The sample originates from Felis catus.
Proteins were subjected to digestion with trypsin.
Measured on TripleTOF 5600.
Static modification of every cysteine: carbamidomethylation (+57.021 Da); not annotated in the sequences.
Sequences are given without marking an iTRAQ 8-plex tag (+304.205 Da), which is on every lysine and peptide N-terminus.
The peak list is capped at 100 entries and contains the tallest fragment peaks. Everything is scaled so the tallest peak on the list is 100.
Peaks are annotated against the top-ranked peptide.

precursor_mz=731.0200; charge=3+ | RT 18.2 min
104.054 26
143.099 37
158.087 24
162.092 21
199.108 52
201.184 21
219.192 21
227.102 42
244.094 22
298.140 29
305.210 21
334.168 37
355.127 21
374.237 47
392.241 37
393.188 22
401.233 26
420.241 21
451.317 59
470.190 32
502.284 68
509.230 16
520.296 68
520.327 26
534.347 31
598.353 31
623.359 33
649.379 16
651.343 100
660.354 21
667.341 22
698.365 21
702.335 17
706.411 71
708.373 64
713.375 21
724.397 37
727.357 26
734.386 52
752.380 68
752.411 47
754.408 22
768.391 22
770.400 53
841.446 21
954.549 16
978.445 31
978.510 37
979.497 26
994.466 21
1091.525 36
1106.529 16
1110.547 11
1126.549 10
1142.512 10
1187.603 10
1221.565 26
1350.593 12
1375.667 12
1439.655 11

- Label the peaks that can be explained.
  - Imm-M, 104.054
- internal-PEA, 298.140
- cleaved tag, 305.210
- b_1, 392.241
- y_1, 451.317
- b_2-H2O, 502.284
- b_2, 520.296
- y_2, 598.353
- a_3, 623.359
- y_3-CH4SO, 649.379
- b_3, 651.343
- y_3, 713.375
- b_4-H2O, 734.386
- b_4, 752.380
- y_4, 770.400
- y_5, 841.446
- b_8, 1106.529
- y_8, 1142.512
- b_9, 1221.565
- b_10, 1350.593
- y_11, 1439.655

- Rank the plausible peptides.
  SQMTPEAGDEAGDM[Oxidation]K, probability 99%

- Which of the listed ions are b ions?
  b1, b2, b3, b4, b8, b9 and b10.

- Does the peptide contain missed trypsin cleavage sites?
  None.